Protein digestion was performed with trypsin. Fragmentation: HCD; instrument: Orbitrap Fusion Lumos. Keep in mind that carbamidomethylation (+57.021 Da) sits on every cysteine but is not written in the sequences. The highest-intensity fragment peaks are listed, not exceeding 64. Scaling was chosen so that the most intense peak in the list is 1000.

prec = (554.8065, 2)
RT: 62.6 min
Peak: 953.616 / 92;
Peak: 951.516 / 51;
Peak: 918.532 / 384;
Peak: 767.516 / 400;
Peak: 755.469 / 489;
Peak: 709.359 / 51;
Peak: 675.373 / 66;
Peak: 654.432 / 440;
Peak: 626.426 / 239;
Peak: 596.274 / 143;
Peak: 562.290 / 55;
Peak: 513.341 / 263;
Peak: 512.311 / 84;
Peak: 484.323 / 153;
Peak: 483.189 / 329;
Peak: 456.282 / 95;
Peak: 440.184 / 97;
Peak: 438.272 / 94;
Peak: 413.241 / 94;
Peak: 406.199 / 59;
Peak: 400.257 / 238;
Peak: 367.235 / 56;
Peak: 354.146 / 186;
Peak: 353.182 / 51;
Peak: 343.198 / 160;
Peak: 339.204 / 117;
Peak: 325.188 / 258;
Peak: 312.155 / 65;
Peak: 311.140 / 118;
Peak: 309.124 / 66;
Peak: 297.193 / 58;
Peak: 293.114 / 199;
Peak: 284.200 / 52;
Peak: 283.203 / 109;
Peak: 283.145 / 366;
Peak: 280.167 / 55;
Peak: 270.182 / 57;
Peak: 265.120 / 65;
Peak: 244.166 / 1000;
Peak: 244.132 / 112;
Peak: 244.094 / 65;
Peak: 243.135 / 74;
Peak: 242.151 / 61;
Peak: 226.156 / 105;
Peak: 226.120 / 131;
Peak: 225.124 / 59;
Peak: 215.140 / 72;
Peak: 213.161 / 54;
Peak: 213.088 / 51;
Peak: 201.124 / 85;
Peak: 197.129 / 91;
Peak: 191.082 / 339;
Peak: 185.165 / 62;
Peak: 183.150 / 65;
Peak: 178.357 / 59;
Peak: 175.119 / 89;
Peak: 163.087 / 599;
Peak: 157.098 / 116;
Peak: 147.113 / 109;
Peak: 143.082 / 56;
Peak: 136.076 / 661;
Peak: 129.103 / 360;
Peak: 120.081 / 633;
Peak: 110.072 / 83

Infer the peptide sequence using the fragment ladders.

Precursor: m/z 554.8065; charge: 2+; neutral mass: 1107.598 Da.

In the y series, reading runs from the C-terminus and begins at water plus a proton (19.018):
y1 147.113: +128.095 = K
y2 244.166: +97.053 = P
y? 400.257: +156.091 = perhaps R, or G + V (order unknown)
y? 513.341: +113.084 = L/I
y? 626.426: +113.085 = L/I
y? 755.469: +129.043 = E
y? 918.532: +163.063 = Y
Subtract the last y ion from the whole peptide (MH+): 190.07 = F with the terminal +43.01

b series from the N-terminal end, starting value H+ (1.007):
b1 191.082: +190.075 = F with the terminal +43.01
b2 354.146: +163.064 = Y
b3 483.189: +129.043 = E
b4 596.274: +113.085 = L/I
b5 709.359: +113.085 = L/I

Partial sequence: [Carbamyl]-FYELL[156.091 Da]PK. I and L are not distinguished.

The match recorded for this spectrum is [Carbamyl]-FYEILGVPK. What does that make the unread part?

156.091 = GV (calculated 156.090)
Peptide mass: 1107.596 Da (calculated).

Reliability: 90%
Peak labels: 244.166 = y2, 136.076 = imm(Y), 120.081 = imm(F), 163.087 = a1, 755.469 = y7, 918.532 = y8, 129.103 = y1-H2O, 191.082 = b1, 483.189 = b3, 513.341 = y5, 626.426 = y6, 400.257 = y4, 293.114 = internal-YE, 354.146 = b2, 596.274 = b4, 157.098 = internal-GV, 147.113 = y1, 226.156 = y2-H2O, 413.241 = internal-EILG, 197.129 = internal-VP, 243.135 = internal-EI, 215.140 = internal-EI-CO, 265.120 = internal-YE-CO, 225.124 = internal-EI-H2O, 406.199 = internal-YEI, 270.182 = internal-LGV, 367.235 = internal-LGVP, 284.200 = internal-ILG, 709.359 = b5